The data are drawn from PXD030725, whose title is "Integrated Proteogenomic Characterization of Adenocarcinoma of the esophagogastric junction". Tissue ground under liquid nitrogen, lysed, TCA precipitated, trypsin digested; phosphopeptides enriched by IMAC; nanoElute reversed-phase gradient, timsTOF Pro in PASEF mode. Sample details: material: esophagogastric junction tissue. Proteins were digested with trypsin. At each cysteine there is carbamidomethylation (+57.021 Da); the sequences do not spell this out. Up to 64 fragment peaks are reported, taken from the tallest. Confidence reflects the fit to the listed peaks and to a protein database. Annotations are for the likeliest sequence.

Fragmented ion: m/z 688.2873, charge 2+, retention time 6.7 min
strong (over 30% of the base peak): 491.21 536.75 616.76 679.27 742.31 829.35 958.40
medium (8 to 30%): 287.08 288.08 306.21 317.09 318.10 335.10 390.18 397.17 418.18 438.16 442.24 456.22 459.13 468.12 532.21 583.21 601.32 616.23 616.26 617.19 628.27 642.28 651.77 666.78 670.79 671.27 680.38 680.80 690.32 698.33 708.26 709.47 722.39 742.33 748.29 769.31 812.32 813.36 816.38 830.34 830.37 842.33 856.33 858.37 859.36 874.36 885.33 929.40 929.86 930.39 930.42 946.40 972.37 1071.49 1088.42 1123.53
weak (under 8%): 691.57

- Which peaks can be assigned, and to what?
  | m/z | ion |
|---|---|
| 287.08 | b3-H2O |
| 390.18 | a4 |
| 418.18 | b4 |
| 491.21 | y4 |
| 616.23 | b6-H2O |
| 616.26 | y11++ |
| 628.27 | y5 |
| 679.27 | prec-H2O++ |
| 742.33 | y7 |
| 748.29 | b8 |
| 812.32 | y8-NH3 |
| 829.35 | y8 |
| 958.40 | y9 |
| 972.37 | b10 |
| 1071.49 | y10 |

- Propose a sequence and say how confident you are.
  GSCLESGGHSNDR 99%

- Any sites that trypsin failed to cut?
  No.

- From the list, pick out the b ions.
  b4, b8 and b10.

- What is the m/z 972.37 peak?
  At m/z 972.37: b10, corresponding to the first 10 residues (GSCLESGGHS), charge 1+.

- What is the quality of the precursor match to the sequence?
  Expected m/z 688.2864; deviation +1.3 ppm.